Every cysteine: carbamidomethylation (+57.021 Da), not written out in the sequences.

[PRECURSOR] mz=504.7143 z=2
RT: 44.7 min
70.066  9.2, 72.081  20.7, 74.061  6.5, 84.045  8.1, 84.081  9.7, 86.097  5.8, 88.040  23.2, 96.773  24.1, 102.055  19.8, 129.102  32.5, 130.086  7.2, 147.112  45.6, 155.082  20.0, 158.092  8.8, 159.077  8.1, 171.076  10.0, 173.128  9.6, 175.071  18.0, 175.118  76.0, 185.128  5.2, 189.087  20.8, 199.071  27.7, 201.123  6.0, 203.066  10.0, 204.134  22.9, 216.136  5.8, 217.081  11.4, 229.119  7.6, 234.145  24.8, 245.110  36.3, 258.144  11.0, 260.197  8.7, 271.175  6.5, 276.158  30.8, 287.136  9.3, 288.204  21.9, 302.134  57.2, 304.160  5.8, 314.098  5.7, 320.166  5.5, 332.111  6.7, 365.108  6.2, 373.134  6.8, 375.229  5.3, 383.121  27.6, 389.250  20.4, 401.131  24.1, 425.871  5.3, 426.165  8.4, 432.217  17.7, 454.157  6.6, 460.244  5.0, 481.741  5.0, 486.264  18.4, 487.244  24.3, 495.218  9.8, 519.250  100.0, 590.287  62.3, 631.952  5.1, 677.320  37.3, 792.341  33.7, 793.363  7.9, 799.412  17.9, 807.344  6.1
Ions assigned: y4 = 519.250; y1 = 175.118; y5 = 590.287; y6 = 677.320; y7 = 792.341; b2-H2O = 199.071; b4-H2O = 401.131; imm(D) = 88.040; a2 = 189.087; a1 = 102.055; y3 = 432.217; b2 = 217.081; y2-NH3 = 287.136; y1-NH3 = 158.092; imm(E-H2O) = 84.045; b3 = 332.111; y2 = 304.160; b3-H2O = 314.098
Call: ESDSASQER
Posterior probability: 99%
Formula: C37H61N13O20
Monoisotopic mass: 1007.4156 Da
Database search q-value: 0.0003
Measured neutral mass: 1007.414 Da
Order not fixed by the main ion series: E1-S2

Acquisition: Experimental condition: organism: Synechococcus; treatment: cyanophage infection. The proteins underwent trypsin digestion. Recorded with HCD fragmentation (instrument: Q Exactive).